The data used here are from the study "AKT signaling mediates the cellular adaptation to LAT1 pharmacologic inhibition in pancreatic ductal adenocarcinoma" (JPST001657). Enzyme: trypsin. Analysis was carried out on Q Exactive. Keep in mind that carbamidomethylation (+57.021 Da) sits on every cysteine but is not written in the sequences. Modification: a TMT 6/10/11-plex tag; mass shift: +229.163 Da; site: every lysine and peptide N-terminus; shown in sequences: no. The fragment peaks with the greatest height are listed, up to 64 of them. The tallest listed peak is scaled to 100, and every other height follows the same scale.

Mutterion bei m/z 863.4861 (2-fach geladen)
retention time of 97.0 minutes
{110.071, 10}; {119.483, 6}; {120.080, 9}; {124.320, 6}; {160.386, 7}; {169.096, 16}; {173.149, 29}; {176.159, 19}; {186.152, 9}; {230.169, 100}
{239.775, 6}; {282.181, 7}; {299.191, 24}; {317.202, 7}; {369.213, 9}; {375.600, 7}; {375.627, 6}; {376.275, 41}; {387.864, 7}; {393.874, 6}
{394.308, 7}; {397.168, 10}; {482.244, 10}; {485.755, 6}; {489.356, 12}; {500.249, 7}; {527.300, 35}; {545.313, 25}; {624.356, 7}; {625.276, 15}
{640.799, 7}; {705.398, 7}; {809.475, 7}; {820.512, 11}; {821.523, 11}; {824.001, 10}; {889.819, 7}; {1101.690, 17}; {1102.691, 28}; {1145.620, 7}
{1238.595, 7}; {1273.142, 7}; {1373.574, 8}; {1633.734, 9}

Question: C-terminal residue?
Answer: K = lysine.

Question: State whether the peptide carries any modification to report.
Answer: Yes. Present: phosphorylation on S1.

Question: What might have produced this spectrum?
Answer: S(+79.97)IDPALSMLIK, 0.99

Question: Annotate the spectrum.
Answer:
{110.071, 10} unknown; {119.483, 6} unknown; {120.080, 9} unknown; {124.320, 6} unknown; {160.386, 7} unknown; {169.096, 16} unknown; {173.149, 29} unknown; {176.159, 19} unknown; {186.152, 9} unknown; {230.169, 100} cleaved tag
{239.775, 6} unknown; {282.181, 7} int(PAL); {299.191, 24} unknown; {317.202, 7} unknown; {369.213, 9} int(PALS); {375.600, 7} unknown; {375.627, 6} unknown; {376.275, 41} y1; {387.864, 7} unknown; {393.874, 6} unknown
{394.308, 7} unknown; {397.168, 10} b1; {482.244, 10} unknown; {485.755, 6} unknown; {489.356, 12} y2; {500.249, 7} int(PALSM); {527.300, 35} b3-H3PO4; {545.313, 25} unknown; {624.356, 7} b4-H3PO4; {625.276, 15} b3
{640.799, 7} unknown; {705.398, 7} unknown; {809.475, 7} unknown; {820.512, 11} y5; {821.523, 11} y5 M+1; {824.001, 10} unknown; {889.819, 7} unknown; {1101.690, 17} y8; {1102.691, 28} unknown; {1145.620, 7} unknown
{1238.595, 7} unknown; {1273.142, 7} unknown; {1373.574, 8} unknown; {1633.734, 9} unknown

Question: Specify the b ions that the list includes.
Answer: b1 and b3.